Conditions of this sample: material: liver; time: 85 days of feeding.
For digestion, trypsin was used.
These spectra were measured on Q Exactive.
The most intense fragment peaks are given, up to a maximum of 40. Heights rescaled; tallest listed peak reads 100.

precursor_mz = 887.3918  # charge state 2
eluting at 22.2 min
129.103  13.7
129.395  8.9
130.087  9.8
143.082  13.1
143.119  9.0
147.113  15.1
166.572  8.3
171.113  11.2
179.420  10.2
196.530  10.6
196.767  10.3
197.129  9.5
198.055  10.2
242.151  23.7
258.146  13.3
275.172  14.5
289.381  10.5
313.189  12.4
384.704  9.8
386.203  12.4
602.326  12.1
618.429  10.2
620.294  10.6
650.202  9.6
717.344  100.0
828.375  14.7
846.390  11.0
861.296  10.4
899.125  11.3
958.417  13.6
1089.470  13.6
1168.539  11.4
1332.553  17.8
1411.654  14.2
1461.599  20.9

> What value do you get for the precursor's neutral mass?
1772.769 Da, which is the difference m/z − 1.00728 multiplied by 2.

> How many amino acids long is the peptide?
It has 16 residues.

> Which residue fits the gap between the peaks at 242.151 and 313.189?
Observed 71.038, residue mass 71.037, matched to alanine (A).

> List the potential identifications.
* AAVAEDQDQEPSEEQK, probability 99%

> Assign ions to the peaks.
y1 at 147.11, y2 at 275.17, y5 at 620.29, y6 at 717.34, y7 at 846.39, y9 at 1089.47, y11 at 1332.55, y12 at 1461.60, b2 at 143.08, b3 at 242.15, b4 at 313.19, y1-H2O at 129.10, y1-NH3 at 130.09, y2-NH3 at 258.15, y3-H2O at 386.20, y7-H2O at 828.38, internal AV-CO at 143.12, internal AV at 171.11

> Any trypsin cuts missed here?
The peptide contains none.

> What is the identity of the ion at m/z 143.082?
The ion b2 accounts for m/z 143.082: the first 2 residues (AA), charge 1+.

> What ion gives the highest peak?
Ion y6 is the peak at m/z 717.344: the last 6 residues (PSEEQK), charge 1+.